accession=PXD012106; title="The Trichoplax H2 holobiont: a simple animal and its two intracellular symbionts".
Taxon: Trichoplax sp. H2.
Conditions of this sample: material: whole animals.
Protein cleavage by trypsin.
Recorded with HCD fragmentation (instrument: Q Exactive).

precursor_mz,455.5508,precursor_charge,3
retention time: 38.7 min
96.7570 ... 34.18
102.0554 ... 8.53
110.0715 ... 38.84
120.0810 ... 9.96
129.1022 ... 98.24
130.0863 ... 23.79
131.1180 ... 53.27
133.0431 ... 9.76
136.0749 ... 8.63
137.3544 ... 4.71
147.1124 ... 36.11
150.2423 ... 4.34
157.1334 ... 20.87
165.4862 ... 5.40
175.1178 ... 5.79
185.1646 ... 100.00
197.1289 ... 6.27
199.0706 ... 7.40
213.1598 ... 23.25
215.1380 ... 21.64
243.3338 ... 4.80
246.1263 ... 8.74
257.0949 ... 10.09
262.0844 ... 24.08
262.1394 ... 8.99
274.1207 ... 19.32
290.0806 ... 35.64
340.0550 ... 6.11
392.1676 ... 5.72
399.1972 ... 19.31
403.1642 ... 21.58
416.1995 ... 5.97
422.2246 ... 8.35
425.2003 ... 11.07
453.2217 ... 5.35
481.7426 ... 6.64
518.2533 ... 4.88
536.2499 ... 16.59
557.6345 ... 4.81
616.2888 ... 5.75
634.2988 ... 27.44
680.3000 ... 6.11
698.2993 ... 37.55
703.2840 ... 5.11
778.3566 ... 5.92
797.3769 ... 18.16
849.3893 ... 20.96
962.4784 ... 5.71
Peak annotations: imm. E 102.0554 | imm. H 110.0715 | y1-H2O 129.1022 | y1-NH3 130.0863 | imm. C(cam) 133.0431 | y1 147.1124 | a2 246.1263 | y2 262.1394 | b2 274.1207 | y3 399.1972 | b3 403.1642 | y7-H2O++ 416.1995 | y7++ 425.2003 | y8++ 481.7426 | y6 778.3566 | y7 849.3893 | y8 962.4784
Interpretation: LC[Carbamidomethyl]ELANQHHDK, 0.99
Mods: carbamidomethylation on C2
Formula: C56H89N19O19S
Mass error: +0.2 ppm
Matched intensity: 40%
Backbone bonds with an ion: 7 of 10
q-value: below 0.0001
Measured neutral mass: 1363.631 Da